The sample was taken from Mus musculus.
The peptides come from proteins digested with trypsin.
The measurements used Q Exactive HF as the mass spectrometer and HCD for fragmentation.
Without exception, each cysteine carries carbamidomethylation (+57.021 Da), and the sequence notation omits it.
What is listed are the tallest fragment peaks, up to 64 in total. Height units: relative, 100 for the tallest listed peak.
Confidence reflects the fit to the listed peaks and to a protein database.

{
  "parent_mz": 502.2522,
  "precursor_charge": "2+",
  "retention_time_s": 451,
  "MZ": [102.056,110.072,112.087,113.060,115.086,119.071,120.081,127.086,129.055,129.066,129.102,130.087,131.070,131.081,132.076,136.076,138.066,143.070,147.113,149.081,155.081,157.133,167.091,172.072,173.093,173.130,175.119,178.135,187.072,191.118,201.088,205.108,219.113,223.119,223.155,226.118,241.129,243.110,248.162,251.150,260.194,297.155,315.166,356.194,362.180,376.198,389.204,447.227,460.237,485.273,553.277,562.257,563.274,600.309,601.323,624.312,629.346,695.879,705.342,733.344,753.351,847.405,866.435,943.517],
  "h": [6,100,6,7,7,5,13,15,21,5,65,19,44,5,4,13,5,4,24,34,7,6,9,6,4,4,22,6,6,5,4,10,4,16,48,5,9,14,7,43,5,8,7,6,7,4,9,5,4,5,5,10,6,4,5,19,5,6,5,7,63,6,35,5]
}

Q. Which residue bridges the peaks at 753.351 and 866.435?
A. The residue mass of leucine or isoleucine (L/I) is 113.084, which matches the gap of 113.084.

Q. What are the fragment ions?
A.
- E immonium, 102.056
- H immonium, 110.072
- R-NH3 immonium, 112.087
- Y immonium, 136.076
- internal-EA-CO, 173.093
- y1, 175.119
- internal-EA, 201.088
- a2, 223.155
- b4++, 226.118
- b2, 251.150
- b3-H2O, 362.180
- y4, 553.277
- y5, 624.312
- y6, 753.351
- y7, 866.435

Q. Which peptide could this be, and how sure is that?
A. HLEAYSQR, almost certain

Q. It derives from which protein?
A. Selenocysteine insertion sequence-binding protein 2 (Secisbp2, Q3U1C4), residues 831 to 838.

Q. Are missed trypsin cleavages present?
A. None were missed.

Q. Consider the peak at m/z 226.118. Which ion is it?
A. Assignment for m/z 226.118: b4++, i.e. the first 4 residues (HLEA), charge 2+.